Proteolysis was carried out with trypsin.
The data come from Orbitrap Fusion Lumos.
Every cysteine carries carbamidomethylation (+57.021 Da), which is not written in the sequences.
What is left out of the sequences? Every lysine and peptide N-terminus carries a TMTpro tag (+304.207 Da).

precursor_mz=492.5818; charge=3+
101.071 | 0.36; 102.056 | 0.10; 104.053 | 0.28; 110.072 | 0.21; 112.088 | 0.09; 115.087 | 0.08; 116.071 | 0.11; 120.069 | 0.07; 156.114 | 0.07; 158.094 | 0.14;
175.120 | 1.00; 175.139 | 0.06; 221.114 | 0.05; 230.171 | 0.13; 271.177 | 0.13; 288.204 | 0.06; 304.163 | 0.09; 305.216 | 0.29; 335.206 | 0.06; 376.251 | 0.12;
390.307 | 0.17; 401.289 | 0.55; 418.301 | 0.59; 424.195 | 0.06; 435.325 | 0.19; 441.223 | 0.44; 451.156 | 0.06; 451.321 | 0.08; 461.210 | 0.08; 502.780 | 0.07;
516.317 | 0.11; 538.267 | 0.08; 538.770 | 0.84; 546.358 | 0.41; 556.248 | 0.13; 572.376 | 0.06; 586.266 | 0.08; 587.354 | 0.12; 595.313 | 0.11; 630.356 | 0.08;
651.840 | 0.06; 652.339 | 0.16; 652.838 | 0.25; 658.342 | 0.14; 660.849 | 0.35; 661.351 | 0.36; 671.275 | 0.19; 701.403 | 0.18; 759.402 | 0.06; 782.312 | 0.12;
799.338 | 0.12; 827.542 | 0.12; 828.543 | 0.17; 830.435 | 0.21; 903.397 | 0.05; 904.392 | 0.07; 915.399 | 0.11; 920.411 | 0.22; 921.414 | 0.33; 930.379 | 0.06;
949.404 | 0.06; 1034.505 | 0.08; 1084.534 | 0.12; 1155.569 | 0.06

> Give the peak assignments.
175.12: y1 +R, 304.16: y2 +E, 441.22: y3 +H, 221.11: y3^2+, 556.25: y4 +D, 671.28: y5 +D, 799.34: y6 +Q, 930.38: y7 +M, 418.30: b1 +L, 546.36: b2 +Q, 158.09: y1-NH3, 424.20: y3-NH3, 782.31: y6-NH3, 390.31: a1, 101.07: immonium Q, 102.06: immonium E, 104.05: immonium M, 110.07: immonium H, 112.09: immonium R-NH3, 305.22: intact tag

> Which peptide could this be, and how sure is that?
LQMQDDHER
Assignment confidence: very strong
Apparently also in the isolation window: ADRENADIIR, charge 3, m/z 492.94; its peaks: 288.20: y2, 401.29: y3, 516.32: y4, 587.35: y5, 830.44: y7